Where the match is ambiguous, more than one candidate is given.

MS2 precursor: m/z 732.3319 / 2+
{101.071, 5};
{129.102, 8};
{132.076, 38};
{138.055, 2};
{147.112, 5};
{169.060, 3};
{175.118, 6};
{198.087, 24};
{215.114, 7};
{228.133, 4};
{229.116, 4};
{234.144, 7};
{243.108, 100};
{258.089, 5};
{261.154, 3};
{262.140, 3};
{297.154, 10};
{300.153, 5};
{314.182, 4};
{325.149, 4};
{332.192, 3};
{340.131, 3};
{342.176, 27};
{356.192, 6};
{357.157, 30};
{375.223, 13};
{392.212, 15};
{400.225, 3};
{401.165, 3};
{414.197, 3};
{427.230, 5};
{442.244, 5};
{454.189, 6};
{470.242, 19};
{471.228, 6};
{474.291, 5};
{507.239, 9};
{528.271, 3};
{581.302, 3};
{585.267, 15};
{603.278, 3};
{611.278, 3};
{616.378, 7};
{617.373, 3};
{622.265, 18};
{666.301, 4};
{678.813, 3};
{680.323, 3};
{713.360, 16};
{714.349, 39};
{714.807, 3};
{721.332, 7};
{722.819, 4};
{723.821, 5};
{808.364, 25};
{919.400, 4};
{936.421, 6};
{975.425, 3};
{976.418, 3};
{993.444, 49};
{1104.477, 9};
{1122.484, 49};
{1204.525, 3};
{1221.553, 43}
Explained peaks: 147.11: y1; 234.14: y2; 392.21: y4; 507.24: y5; 622.27: y6; 721.33: y7; 808.36: y8; 936.42: y9; 993.44: y10; 1122.48: y11; 1221.55: y12; 611.28: y12^2; 243.11: b2; 342.18: b3; 129.10: y1-H2O; 919.40: y9-NH3; 975.43: y10-H2O; 976.42: y10-NH3; 1104.48: y11-H2O; 1204.53: y12-NH3; 666.30: y13-H2O^2; 325.15: b3-NH3; 454.19: b4-NH3; 215.11: a2; 314.18: a3; 723.82: precursor-NH3^2; 228.13: int QV; 229.12: int VE; 414.20: int QVEG; 101.07: imm Q
Peptide: [Carbamidomethyl]-GQVEGQSVDDGTSK
Confidence in the match: 0.50
Neutral mass: 1462.649 Da

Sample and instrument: The peptides result from digestion with trypsin. The fragmentation method was HCD, and the measurements were made on Q Exactive.